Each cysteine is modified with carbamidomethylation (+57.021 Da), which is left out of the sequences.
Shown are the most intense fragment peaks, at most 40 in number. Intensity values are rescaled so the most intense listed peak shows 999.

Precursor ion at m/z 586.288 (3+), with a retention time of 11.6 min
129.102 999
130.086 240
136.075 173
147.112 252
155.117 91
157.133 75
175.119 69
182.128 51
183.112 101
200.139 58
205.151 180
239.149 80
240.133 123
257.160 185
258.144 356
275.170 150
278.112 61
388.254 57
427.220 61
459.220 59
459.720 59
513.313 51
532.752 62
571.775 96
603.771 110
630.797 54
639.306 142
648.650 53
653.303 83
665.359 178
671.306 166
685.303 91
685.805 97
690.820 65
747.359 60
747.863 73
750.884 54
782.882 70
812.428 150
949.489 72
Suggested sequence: KALSNM(+15.99)M(+15.99)HFGGYIQK (near certain, 99%)
Mods: oxidation on M6 and oxidation on M7
Chemical formula: C77H121N21O22S2
Monoisotopic mass: 1755.8436 Da
Cleavages seen: 8 of 14
Protein match: Troponin T, cardiac muscle (Tnnt2, P50752)
Protein positions: 189-203
Order taken from the database: K1-A2, L3-M7
Fragment ions: y1-H2O (129.10); y1-NH3 (130.09); imm(Y) (136.08); y1 (147.11); b2-H2O (182.13); b2-NH3 (183.11); b2 (200.14); y2-H2O (257.16); y2-NH3 (258.14); y2 (275.17); internal GGY (278.11); y3 (388.25); b11^2+ (603.77); y6 (665.36); b12^2+ (685.30); b12^2+ isotope (685.81); y7 (812.43); y8 (949.49)

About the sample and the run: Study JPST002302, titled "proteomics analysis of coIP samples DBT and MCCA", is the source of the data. Species: Mus musculus. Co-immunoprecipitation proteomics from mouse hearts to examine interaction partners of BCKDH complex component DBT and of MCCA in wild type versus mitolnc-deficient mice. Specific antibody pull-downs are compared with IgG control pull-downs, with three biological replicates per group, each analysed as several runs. Protein cleavage by trypsin. Instrument = Q Exactive; fragmentation = HCD.